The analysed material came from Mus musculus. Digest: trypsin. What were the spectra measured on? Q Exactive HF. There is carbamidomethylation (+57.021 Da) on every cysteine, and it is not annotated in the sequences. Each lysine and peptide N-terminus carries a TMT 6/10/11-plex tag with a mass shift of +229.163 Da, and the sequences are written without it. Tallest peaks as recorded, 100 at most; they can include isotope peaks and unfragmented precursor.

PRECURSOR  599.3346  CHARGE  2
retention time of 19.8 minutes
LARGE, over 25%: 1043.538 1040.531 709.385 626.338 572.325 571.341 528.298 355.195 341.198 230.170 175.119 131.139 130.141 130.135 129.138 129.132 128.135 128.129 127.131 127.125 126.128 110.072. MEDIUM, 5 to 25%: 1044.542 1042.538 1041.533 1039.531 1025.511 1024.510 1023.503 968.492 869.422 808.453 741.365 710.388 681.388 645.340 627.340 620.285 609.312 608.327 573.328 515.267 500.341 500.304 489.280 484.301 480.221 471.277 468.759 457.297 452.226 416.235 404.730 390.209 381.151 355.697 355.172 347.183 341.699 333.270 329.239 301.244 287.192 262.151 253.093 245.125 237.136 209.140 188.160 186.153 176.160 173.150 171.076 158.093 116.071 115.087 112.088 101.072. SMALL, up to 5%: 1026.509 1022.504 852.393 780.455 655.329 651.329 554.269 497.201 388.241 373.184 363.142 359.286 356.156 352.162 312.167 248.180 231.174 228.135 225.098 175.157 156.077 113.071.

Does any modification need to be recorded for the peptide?
None.

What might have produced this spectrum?
VQDHVQSR 0.99

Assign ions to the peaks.
y5 626.34
intact tag 230.17
b3 572.33
reporter 129.13
reporter 127.13
reporter 128.14
reporter 127.13
reporter 131.14
reporter 126.13
reporter 129.14
imm(H) 110.07
reporter 130.14
b4 709.39
y1 175.12
reporter 128.13
reporter 130.14
b4(2+) 355.20
a1 301.24
y5 M+1 627.34
b1 329.24
b2 457.30
imm(R-NH3) 112.09
y7 869.42
b3 M+1 573.33
y5-NH3 609.31
a4 681.39
y1-NH3 158.09
b4 M+1 710.39
y4 489.28
internal HV-CO 209.14
internal HV 237.14
internal QDH 381.15
y3 390.21
b5 808.45
y2 262.15
y6 741.37
imm(Q) 101.07
b4(2+) M+1 355.70
b6(2+) 468.76
internal QDHV 480.22
internal DH 253.09
y5-H2O 608.33
y2-NH3 245.13
internal HVQS 452.23
b5(2+) 404.73
intact tag M+1 231.17
y3-NH3 373.18
internal DHV 352.16
a5 780.46
internal DH-CO 225.10
y7-NH3 852.39
internal VQ 228.14